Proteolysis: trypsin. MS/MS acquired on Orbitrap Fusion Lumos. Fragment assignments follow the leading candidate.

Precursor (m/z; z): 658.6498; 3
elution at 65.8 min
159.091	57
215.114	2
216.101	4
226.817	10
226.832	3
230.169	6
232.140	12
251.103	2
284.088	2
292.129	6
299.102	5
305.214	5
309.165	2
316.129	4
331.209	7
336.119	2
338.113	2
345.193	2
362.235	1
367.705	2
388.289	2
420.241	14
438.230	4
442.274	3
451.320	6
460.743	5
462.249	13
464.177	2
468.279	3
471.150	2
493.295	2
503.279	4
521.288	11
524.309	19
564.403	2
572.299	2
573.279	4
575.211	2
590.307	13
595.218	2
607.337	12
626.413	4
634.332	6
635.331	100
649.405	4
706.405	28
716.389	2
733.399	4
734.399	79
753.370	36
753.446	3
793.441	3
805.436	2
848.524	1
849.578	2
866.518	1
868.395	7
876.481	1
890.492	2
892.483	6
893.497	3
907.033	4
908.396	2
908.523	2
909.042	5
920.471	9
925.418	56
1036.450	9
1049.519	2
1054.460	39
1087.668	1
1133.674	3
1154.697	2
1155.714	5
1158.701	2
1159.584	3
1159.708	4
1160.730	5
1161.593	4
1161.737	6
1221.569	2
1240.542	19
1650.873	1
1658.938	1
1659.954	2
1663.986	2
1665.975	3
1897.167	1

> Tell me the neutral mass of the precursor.
Subtract 1.00728 from the m/z and multiply the result by 3: 1972.928 Da.

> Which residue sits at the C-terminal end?
Arginine (R).

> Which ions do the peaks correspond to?
232.140 is y2, 331.209 is y3, 462.249 is y4, 590.307 is y5, 753.370 is y6, 868.395 is y7, 925.418 is y8, 1054.460 is y9, 1240.542 is y10, 420.241 is b1, 521.288 is b2, 635.331 is b3, 734.399 is b4, 920.471 is b5, 1049.519 is b6, 1221.569 is b8, 215.114 is y2-17, 573.279 is y5-17, 908.396 is y8-17, 1036.450 is y9-18, 503.279 is b2-18, 716.389 is b4-18, 493.295 is a2, 607.337 is a3, 706.405 is a4, 892.483 is a5, 292.129 is internal YQ, 316.129 is internal WE, 336.119 is internal GDY, 464.177 is internal GDYQ, 159.091 is imm(W), 305.214 is cleaved tag

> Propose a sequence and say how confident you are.
(tmtpro)-DTNVWEGDYQMVGR
Estimated confidence: 0.99
Also possible: none in contention

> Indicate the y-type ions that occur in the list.
y2, y3, y4, y5, y6, y7, y8, y9 and y10.

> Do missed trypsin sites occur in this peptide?
Zero.

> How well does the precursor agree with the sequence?
From the calculated m/z, 658.6497, an error of +0.1 ppm follows.